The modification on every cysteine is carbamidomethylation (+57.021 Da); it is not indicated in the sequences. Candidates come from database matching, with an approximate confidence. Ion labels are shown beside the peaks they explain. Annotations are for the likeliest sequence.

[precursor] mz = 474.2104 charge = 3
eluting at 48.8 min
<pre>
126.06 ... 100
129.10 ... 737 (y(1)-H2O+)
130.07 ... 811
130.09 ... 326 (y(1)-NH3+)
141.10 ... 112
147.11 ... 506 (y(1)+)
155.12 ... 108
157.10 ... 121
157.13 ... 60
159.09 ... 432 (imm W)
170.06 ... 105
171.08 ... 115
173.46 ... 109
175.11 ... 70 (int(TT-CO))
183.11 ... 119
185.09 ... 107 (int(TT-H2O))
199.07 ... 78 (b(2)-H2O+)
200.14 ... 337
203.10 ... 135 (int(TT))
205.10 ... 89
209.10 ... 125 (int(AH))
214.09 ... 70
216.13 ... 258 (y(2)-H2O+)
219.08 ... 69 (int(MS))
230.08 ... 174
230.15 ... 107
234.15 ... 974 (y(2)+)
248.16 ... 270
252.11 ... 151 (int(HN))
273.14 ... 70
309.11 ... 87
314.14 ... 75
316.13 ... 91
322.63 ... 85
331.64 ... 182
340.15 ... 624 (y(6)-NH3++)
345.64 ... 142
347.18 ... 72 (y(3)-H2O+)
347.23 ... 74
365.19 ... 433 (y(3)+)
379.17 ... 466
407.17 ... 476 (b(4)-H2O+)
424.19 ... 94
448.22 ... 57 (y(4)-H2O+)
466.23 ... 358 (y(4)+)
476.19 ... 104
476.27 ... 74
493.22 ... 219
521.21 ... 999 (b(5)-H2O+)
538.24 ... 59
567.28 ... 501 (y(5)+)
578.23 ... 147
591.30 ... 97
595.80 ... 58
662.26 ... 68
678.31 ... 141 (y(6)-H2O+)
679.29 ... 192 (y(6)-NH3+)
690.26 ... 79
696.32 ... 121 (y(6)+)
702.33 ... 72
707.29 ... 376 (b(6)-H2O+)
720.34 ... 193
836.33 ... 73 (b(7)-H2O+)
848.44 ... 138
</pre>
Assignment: ESAHNWETTMSK [very strong]
Precursor mass error: +0.3 ppm
Intensity explained: 60%
Cleavages seen: 6 of 11
Protein match: Lipoprotein (HMPREF0397_1998, D5RFL3)
Position in protein: 36-47
Residues the ladder does not order: E1-W6
Further peaks fit a co-eluting peptide: NIDNLKEDEVTK, charge 3, m/z 473.24; its peaks: y(2)+ 248.16, y(3)+ 347.23, y(4)+ 476.27, y(5)+ 591.30, y(6)+ 720.34, y(7)+ 848.44

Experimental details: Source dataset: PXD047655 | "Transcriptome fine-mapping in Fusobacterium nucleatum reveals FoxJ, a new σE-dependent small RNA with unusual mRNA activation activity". Sample species: Fusobacterium nucleatum subsp. nucleatum ATCC 23726. Conditions of this sample: strain: ATCC 23726; material: cells; genome: NZ_CP028109.1. The proteins had been digested by trypsin. The measurements used Orbitrap Fusion as the mass spectrometer and HCD for fragmentation.